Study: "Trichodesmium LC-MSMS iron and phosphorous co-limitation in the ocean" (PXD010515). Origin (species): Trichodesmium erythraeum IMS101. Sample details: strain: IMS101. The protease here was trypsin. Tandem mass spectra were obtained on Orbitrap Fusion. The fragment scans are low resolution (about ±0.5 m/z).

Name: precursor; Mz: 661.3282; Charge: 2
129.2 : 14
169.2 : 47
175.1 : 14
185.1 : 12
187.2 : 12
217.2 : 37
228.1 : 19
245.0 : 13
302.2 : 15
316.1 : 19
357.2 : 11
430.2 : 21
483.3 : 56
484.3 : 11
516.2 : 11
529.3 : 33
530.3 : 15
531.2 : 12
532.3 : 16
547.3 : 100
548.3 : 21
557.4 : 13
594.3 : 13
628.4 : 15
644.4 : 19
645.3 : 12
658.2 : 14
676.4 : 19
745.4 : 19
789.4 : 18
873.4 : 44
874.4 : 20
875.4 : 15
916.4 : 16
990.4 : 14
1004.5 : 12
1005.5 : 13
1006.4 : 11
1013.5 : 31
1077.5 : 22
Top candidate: LMSSNLEPGM[+15.9949]VK
How sure: good
Mods: oxidation on M10
Monoisotopic mass: 1320.6418 Da
Mass error: +0.1 ppm
Intensity explained: 38%
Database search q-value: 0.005
Measured neutral mass: 1320.642 Da
Order not shown by the fragments: L1-M2, S4-N5, P8-K12
Identified fragments:
129.2 : 14 [n/a]
169.2 : 47 [n/a]
175.1 : 14 [n/a]
185.1 : 12 [n/a]
187.2 : 12 [n/a]
217.2 : 37 [a2+]
228.1 : 19 [y2-H2O+]
245.0 : 13 [b2+]
302.2 : 15 [n/a]
316.1 : 19 [n/a]
357.2 : 11 [n/a]
430.2 : 21 [n/a]
483.3 : 56 [n/a]
484.3 : 11 [n/a]
516.2 : 11 [b5-NH3+]
529.3 : 33 [y5-H2O+]
530.3 : 15 [y5-H2O+ isotope]
531.2 : 12 [n/a]
532.3 : 16 [n/a]
547.3 : 100 [y5+]
548.3 : 21 [y5+ isotope]
557.4 : 13 [n/a]
594.3 : 13 [n/a]
628.4 : 15 [n/a]
644.4 : 19 [n/a]
645.3 : 12 [n/a]
658.2 : 14 [n/a]
676.4 : 19 [y6+]
745.4 : 19 [n/a]
789.4 : 18 [y7+]
873.4 : 44 [n/a]
874.4 : 20 [n/a]
875.4 : 15 [n/a]
916.4 : 16 [n/a]
990.4 : 14 [y9+]
1004.5 : 12 [n/a]
1005.5 : 13 [n/a]
1006.4 : 11 [n/a]
1013.5 : 31 [n/a]
1077.5 : 22 [y10+]